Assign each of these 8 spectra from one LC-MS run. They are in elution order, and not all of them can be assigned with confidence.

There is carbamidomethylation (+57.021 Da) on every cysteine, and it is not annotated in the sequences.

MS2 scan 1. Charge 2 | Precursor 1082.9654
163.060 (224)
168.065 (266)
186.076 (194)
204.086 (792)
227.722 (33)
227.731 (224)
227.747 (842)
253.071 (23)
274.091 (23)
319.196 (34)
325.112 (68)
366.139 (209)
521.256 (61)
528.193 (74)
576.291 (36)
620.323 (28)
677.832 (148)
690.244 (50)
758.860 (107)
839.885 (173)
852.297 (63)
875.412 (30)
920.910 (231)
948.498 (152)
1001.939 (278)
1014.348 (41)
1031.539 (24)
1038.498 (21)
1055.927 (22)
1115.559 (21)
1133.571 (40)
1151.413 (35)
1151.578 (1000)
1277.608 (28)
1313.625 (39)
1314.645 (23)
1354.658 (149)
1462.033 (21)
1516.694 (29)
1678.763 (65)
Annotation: 168.065 = oxonium HexNAc-2H2O | 186.076 = oxonium HexNAc-H2O | 204.086 = oxonium HexNAc | 319.196 = y3 | 366.139 = oxonium HexHexNAc | 521.256 = y5 | 528.193 = oxonium Hex2HexNAc | 576.291 = Y1 2+ | 620.323 = y6 | 677.832 = Y2 2+ | 758.860 = Y3 2+ | 839.885 = Y4 2+ | 920.910 = Y5 2+ | 948.498 = Y0 | 1151.578 = Y1 | 1354.658 = Y2 | 1516.694 = Y3 | 1678.763 = Y4
Matches:
1. ITNVSDATK, glycosylated (about 1216 Da of glycan, composition uncertain) - 90%

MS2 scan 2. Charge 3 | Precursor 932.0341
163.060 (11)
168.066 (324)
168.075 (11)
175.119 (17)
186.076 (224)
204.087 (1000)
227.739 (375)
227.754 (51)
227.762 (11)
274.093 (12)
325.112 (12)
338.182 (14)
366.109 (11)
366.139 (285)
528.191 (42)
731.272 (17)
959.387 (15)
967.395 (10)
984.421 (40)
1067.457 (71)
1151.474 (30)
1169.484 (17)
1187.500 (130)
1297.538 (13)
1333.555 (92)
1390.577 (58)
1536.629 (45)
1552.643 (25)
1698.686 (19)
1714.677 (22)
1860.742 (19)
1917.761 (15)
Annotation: 168.066 = oxonium HexNAc-2H2O | 168.075 = b2-H2O | 175.119 = y1 | 186.076 = oxonium HexNAc-H2O | 204.087 = oxonium HexNAc | 338.182 = y2 | 366.139 = oxonium HexHexNAc | 528.191 = oxonium Hex2HexNAc | 984.421 = Y0 | 1187.500 = Y1 | 1333.555 = Y1+Fuc | 1390.577 = Y2 | 1536.629 = Y2+Fuc | 1552.643 = Y3 | 1714.677 = Y4
Matches:
1. N(HexNAc5Hex4Fuc1)ASNMEYR - 90%
Chemical formula: C109H176N18O64S; Explained intensity: 77%

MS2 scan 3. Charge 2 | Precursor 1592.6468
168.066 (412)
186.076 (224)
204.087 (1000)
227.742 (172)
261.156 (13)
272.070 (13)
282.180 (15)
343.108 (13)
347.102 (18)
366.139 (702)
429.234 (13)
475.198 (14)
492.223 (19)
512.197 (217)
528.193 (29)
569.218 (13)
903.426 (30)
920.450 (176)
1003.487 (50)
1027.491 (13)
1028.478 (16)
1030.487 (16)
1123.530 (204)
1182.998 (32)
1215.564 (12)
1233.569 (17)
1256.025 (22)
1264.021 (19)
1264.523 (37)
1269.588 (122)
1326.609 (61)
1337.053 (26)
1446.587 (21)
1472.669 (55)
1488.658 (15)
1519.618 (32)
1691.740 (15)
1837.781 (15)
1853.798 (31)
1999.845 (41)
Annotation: 168.066 = oxonium HexNAc-2H2O | 186.076 = oxonium HexNAc-H2O | 204.087 = oxonium HexNAc | 261.156 = y2 | 282.180 = b3-H2O | 366.139 = oxonium HexHexNAc | 429.234 = b4 | 475.198 = y4-NH3 | 492.223 = y4 | 512.197 = oxonium HexHexNAcFuc | 528.193 = oxonium Hex2HexNAc | 920.450 = Y0 | 1123.530 = Y1 | 1269.588 = Y1+Fuc | 1326.609 = Y2 | 1472.669 = Y2+Fuc | 1488.658 = Y3
Matches:
1. LSVECANK, glycosylated (about 2264 Da of glycan, composition uncertain) - 90%

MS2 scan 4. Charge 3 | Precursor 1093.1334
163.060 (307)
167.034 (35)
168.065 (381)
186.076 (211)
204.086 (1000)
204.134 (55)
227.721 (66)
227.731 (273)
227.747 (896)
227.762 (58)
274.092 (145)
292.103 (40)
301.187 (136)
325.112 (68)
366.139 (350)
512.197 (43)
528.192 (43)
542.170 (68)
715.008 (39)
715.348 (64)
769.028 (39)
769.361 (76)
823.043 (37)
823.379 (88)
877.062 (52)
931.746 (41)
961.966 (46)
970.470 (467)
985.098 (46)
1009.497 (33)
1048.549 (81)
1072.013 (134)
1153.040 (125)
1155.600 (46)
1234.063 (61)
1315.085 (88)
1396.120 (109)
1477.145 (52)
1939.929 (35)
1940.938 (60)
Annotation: none
Matches: no peptide assigned

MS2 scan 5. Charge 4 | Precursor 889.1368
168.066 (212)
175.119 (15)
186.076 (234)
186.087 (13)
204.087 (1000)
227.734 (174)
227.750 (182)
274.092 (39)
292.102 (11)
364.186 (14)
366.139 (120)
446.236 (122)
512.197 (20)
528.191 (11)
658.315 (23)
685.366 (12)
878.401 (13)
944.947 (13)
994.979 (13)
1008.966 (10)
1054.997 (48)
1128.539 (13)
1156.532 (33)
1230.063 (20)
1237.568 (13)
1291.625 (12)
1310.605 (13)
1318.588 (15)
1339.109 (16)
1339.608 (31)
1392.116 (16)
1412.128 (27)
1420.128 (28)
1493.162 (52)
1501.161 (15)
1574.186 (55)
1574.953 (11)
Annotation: 168.066 = oxonium HexNAc-2H2O | 175.119 = y1 | 186.076 = oxonium HexNAc-H2O | 186.087 = internal-AN | 204.087 = oxonium HexNAc | 364.186 = b3 | 366.139 = oxonium HexHexNAc | 446.236 = y4 | 512.197 = oxonium HexHexNAcFuc | 528.191 = oxonium Hex2HexNAc | 658.315 = y6 | 685.366 = b6 | 878.401 = y8 | 1054.997 = Y1 2+ | 1156.532 = Y2 2+ | 1237.568 = Y3 2+ | 1318.588 = Y4 2+
Matches:
1. TVYLHANQTGYPDPSSR carrying about 1648 Da of N-glycan of unsettled composition - 90%

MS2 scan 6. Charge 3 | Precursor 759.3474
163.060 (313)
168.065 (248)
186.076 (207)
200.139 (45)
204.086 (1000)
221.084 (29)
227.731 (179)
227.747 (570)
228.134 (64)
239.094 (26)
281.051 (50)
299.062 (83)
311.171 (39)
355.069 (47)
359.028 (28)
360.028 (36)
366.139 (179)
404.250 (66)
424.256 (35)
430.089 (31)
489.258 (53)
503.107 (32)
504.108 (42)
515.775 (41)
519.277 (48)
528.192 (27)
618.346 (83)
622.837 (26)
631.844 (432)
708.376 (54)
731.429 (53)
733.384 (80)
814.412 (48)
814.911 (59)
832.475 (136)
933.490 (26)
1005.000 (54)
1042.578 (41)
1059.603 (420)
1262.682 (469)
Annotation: 168.065 = oxonium HexNAc-2H2O | 186.076 = oxonium HexNAc-H2O | 200.139 = a2 | 204.086 = oxonium HexNAc | 228.134 = b2 | 311.171 = b3-H2O | 366.139 = oxonium HexHexNAc | 404.250 = y4 | 424.256 = b4-H2O | 489.258 = Y2 3+ | 519.277 = y5 | 528.192 = oxonium Hex2HexNAc | 618.346 = y6 | 631.844 = Y1 2+ | 731.429 = y7 | 733.384 = Y2 2+ | 814.412 = Y3 2+ | 814.911 = Y3 2+ isotope | 832.475 = y8 | 1059.603 = Y0 | 1262.682 = Y1
Matches:
1. N(HexNAc2Hex5)LTIVDSGLK - 90%
Chemical formula: C92H158N14O51; Explained intensity: 69%

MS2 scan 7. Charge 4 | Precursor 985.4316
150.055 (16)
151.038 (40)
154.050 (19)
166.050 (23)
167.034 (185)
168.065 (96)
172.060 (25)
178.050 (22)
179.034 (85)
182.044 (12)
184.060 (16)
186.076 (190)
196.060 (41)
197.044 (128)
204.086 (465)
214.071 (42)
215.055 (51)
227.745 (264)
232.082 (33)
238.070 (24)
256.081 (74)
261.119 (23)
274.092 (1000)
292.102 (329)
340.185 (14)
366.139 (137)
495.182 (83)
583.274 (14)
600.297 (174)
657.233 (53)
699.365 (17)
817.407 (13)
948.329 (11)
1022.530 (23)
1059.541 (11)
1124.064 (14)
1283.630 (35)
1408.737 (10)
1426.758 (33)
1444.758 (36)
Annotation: none
Matches: not identified

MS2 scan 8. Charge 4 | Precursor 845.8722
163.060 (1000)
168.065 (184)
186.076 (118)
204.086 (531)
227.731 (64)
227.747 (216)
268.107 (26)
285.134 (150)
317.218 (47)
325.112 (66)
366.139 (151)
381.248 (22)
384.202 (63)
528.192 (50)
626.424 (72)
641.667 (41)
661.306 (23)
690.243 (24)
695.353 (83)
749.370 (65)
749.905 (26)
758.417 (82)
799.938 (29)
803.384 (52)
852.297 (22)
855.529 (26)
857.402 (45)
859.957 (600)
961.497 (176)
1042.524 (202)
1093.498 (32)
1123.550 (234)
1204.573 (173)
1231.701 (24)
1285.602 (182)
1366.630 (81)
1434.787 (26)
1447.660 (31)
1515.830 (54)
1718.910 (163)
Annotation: 168.065 = oxonium HexNAc-2H2O | 186.076 = oxonium HexNAc-H2O | 204.086 = oxonium HexNAc | 285.134 = b2 | 317.218 = y3 | 366.139 = oxonium HexHexNAc | 381.248 = internal-PLVA | 384.202 = b3 | 528.192 = oxonium Hex2HexNAc | 626.424 = y6 | 661.306 = b5 | 695.353 = Y3 3+ | 749.370 = Y4 3+ | 758.417 = Y0 2+ | 803.384 = Y5 3+ | 855.529 = y8 | 859.957 = Y1 2+ | 961.497 = Y2 2+ | 1042.524 = Y3 2+ | 1123.550 = Y4 2+ | 1204.573 = Y5 2+ | 1231.701 = y11 | 1515.830 = Y0 | 1718.910 = Y1
Matches:
1. FHVN(HexNAc2Hex9)YTQPLVAVK - 90%
Chemical formula: C142H226N20O73; Explained intensity: 64%

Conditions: Enzyme used for proteolysis: trypsin. MS/MS fragmentation: HCD.